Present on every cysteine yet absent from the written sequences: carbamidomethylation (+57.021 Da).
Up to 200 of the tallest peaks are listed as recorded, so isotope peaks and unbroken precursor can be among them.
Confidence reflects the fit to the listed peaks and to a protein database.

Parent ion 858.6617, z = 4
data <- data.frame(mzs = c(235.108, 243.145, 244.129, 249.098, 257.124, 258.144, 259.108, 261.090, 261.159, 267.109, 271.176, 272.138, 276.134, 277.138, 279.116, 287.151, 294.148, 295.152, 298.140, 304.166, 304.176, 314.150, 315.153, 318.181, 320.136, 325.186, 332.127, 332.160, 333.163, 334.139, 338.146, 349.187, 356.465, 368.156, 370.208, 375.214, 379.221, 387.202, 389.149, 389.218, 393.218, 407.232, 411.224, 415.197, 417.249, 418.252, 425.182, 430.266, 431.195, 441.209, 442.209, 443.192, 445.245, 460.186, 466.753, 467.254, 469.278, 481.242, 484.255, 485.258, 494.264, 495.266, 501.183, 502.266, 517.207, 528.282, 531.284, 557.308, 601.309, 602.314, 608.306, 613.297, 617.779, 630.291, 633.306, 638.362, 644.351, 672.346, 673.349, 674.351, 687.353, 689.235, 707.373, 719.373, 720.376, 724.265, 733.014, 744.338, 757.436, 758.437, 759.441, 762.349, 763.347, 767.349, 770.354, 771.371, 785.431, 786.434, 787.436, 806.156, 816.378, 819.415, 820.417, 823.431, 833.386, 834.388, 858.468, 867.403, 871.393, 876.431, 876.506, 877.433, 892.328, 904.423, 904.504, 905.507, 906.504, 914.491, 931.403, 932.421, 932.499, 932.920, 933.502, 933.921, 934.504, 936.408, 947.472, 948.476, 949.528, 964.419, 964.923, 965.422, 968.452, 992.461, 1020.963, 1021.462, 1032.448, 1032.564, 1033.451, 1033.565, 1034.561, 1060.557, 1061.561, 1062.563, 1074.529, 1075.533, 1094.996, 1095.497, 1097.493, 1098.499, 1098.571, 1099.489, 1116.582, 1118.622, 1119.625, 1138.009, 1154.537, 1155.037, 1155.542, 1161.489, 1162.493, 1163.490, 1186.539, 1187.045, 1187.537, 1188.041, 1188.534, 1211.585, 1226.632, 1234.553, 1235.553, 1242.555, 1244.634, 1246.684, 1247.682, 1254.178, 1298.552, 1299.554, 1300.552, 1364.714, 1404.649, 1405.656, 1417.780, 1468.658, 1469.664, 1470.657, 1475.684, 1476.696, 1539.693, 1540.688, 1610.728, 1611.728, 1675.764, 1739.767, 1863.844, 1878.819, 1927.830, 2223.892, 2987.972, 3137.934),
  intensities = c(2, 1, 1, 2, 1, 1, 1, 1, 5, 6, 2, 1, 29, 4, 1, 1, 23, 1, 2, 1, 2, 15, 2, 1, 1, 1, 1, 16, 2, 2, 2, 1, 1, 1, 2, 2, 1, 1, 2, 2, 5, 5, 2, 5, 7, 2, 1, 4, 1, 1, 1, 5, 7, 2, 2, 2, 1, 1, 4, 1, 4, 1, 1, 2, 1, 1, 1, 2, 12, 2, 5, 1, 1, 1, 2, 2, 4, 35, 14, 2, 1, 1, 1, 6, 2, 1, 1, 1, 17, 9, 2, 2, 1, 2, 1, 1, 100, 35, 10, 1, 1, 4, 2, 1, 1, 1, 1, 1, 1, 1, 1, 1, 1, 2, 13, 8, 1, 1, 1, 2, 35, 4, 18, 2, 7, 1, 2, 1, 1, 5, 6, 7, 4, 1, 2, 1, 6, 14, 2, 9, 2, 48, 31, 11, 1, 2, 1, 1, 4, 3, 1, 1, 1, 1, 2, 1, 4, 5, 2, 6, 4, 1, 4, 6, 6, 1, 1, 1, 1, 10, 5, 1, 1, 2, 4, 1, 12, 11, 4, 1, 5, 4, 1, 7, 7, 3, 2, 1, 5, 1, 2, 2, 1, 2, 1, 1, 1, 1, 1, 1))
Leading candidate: FRAPEALFQPSFLGMEAAGIHETCYNSIM[Oxidation]K
Posterior probability: 0.99
Formula: C153H231N39O45S3
Calculated mass: 3430.6148 Da
Precursor mass error: +0.8 ppm
Bonds covered: 24 of 29
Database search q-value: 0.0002
Observed mass: 3430.618 Da
Order not shown by the fragments: F1-R2, P4-E5, G14-M15, G19-I20, M29-K30
Explained peaks:
235.11  internal SF
249.10  internal HE-H2O
261.09  internal ME
261.16  internal LF
267.11  internal HE
276.13  internal FQ
277.14  internal FQ iso1
287.15  b2-NH3+
294.15  y2+
295.15  y2+ iso1
298.14  internal APE
304.18  b2+
314.15  internal PSF-H2O
315.15  internal PSF-H2O iso1
318.18  internal FLG
332.13  internal MEA
332.16  internal PSF
333.16  internal PSF iso1
368.16  internal HET
375.21  b3+
389.15  internal GMEA
389.22  y3-H2O+
393.22  b7++
407.23  y3+
411.22  internal PEAL
430.27  y4-CH4SO+
431.20  internal LGME
445.25  internal PSFL
466.75  b8++
467.25  b8++ iso1
481.24  internal IHET
494.26  y4+
495.27  y4+ iso1
502.27  internal PSFLG
601.31  b5+
602.31  b5+ iso1
608.31  y5+
633.31  internal PSFLGM
644.35  a6+
672.35  b6+
673.35  b6+ iso1
674.35  b6+ iso2
687.35  b12-H2O++
707.37  y6-CH4SO+
757.44  a7+
758.44  a7+ iso1
759.44  a7+ iso2
770.35  y13++
771.37  y6+
785.43  b7+
786.43  b7+ iso1
787.44  b7+ iso2
867.40  y7-CH4SO+
904.50  a8+
905.51  a8+ iso1
906.50  a8+ iso2
914.49  b8-H2O+
931.40  y7+
932.42  y17-CH4SO++
932.50  b8+
932.92  y17-CH4SO++ iso1
933.50  b8+ iso1
934.50  b8+ iso2
964.42  y17++
964.92  y17++ iso1
965.42  y17++ iso2
968.45  y8-CH4SO+
1020.96  y18++
1021.46  y18++ iso1
1032.45  y8+
1032.56  a9+
1033.45  y8+ iso1
1033.57  a9+ iso1
1034.56  a9+ iso2
1060.56  b9+
1061.56  b9+ iso1
1062.56  b9+ iso2
1097.49  y9-CH4SO+
1098.50  y9-CH4SO+ iso1
1138.01  y20++
1154.54  y21-CH4SO++
1155.04  y21-CH4SO++ iso1
1155.54  y21-CH4SO++ iso2
1161.49  y9+
1162.49  y9+ iso1
1163.49  y9+ iso2
1186.54  y21++
1187.05  y21++ iso1
1187.54  y21++ iso2
1188.04  y21++ iso3
1226.63  b11-H2O+
1234.55  y10-CH4SO+
1235.55  y10-CH4SO+ iso1
1244.63  b11+
1298.55  y10+
1299.55  y10+ iso1
1300.55  y10+ iso2
1404.65  y12-CH4SO+
1405.66  y12-CH4SO+ iso1
1468.66  y12+
1469.66  y12+ iso1
1470.66  y12+ iso2
1539.69  y13+
1540.69  y13+ iso1
1610.73  y14+
1611.73  y14+ iso1
1675.76  y15-CH4SO+
1739.77  y15+
1863.84  y17-CH4SO+
1927.83  y17+

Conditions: Proteolysis was carried out with trypsin. The peptides were measured on Q Exactive.